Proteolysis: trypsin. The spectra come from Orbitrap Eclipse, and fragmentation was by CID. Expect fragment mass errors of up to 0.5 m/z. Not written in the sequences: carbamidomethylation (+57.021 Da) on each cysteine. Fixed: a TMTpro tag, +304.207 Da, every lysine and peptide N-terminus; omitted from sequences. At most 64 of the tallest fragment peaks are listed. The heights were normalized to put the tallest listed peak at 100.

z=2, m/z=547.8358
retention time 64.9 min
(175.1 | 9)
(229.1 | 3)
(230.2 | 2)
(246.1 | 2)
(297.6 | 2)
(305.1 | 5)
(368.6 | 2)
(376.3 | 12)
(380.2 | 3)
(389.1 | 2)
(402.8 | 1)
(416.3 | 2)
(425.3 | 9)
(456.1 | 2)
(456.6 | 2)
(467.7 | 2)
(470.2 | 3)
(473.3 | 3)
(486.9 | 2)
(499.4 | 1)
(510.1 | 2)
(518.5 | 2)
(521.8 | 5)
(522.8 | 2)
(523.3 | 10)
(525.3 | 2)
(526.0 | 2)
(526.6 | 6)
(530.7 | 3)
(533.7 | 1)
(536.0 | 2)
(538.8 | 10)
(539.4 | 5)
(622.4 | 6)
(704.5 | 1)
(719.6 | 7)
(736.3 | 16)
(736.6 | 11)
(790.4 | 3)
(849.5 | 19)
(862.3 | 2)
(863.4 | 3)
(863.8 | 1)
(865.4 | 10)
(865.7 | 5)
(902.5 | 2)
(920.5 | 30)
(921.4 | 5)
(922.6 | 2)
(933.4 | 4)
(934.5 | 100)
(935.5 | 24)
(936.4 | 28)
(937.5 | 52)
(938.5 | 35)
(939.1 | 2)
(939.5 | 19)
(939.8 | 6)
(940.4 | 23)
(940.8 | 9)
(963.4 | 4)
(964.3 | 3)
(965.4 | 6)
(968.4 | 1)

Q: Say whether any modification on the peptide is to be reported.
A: No modification to report.

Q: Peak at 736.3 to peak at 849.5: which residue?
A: The spacing comes out at 113.2. That corresponds to leucine or isoleucine (L/I), residue mass 113.1.

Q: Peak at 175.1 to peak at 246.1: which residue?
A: The match is alanine (A): gap 71.0, residue mass 71.0.

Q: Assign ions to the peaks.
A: 175.1 is y1, 246.1 is y2, 473.3 is y4, 376.3 is b1, 523.3 is b2, 622.4 is b3, 736.3 is b4, 849.5 is b5, 920.5 is b6, 229.1 is y2-NH3, 902.5 is b6-H2O, 538.8 is precursor-H2O(2+), 921.4 is b6 isotope

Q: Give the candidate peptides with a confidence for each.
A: AFVNIAR (prob. 98%)

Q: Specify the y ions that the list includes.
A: y1, y2 and y4.

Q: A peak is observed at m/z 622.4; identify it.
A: The annotation at m/z 622.4 is b3, which stands for the first 3 residues (AFV), charge 1+.

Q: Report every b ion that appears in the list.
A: b1, b2, b3, b4, b5 and b6.

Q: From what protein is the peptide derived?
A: histidine kinase (KY5_1430c, A0A291Q4I7), residues 161 to 167; it is shared, with other genes numbering 1.